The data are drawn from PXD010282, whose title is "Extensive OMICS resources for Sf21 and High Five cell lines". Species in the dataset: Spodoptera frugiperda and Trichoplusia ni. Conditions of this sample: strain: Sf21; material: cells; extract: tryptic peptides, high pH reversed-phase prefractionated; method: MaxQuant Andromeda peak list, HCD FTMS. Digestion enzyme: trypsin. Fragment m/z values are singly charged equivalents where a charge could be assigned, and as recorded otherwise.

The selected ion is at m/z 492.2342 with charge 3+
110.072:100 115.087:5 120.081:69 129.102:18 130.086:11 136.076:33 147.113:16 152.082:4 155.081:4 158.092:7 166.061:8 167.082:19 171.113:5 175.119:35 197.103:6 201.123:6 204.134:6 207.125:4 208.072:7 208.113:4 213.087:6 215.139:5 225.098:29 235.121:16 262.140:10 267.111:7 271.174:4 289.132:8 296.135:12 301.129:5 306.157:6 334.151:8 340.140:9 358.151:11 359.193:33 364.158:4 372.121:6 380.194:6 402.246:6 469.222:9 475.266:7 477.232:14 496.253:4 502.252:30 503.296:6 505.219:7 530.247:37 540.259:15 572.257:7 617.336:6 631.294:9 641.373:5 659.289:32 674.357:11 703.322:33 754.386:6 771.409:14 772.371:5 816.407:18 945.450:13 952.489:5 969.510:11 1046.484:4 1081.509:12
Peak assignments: imm. H = 110.072; imm. Y = 136.076; y1-NH3 = 158.092; y1 = 175.119; a2 = 197.103; internal-PH-CO = 207.125; b2 = 225.098; internal-PH = 235.121; internal-HE = 267.111; y2-NH3 = 289.132; b3 = 296.135; y2 = 306.157; internal-PHE = 364.158; internal-HEL = 380.194; y3 = 469.222; internal-ELYA = 477.232; a5 = 502.252; b5 = 530.247; y4 = 540.259; a6 = 631.294; b6 = 659.289; y5 = 703.322; b7 = 772.371; y6 = 816.407; y7 = 945.450
Best candidate: SHAPHELYAYMR
Est. probability: 99%
Could also be: n/a
Modified residues: none
Monoisotopic mass: 1473.6823 Da
Mass error: -1.0 ppm
Matched intensity: 56%
Backbone bonds with an ion: 9 of 11
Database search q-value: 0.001